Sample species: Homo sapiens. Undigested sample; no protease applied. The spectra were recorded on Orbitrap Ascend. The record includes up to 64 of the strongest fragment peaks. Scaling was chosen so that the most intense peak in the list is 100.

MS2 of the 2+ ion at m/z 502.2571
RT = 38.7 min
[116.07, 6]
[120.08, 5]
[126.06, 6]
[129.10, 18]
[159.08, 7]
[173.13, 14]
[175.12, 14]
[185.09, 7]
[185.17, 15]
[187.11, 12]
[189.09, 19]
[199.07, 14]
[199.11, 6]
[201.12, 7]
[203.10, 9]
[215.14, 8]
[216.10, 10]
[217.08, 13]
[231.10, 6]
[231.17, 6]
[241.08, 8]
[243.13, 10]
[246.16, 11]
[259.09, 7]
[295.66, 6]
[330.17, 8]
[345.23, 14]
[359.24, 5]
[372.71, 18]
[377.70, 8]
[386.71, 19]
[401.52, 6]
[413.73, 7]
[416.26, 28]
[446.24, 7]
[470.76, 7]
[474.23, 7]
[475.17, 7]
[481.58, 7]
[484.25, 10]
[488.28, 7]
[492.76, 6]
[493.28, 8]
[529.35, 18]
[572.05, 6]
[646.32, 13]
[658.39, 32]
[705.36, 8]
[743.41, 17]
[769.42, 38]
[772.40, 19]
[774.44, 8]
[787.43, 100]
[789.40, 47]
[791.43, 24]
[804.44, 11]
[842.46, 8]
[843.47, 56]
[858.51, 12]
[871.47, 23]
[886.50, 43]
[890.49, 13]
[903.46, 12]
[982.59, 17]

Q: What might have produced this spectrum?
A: DTEELAVAR, 0.99

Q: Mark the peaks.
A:
175.12	y1
189.09	a2
199.07	b2-H2O
217.08	b2
246.16	y2
345.23	y3
416.26	y4
475.17	b4
529.35	y5
658.39	y6
769.42	y7-H2O
787.43	y7

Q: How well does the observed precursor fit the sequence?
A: Taking 502.2564 as the calculated m/z, the error equals +1.5 ppm.

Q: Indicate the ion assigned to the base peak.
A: Peak m/z 787.43 -> y7: the last 7 residues (EELAVAR), charge 1+.

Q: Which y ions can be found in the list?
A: y1, y2, y3, y4, y5, y6 and y7.

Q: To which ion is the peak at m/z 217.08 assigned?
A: m/z 217.08 is assigned as b2, that is, the first 2 residues (DT), charge 1+.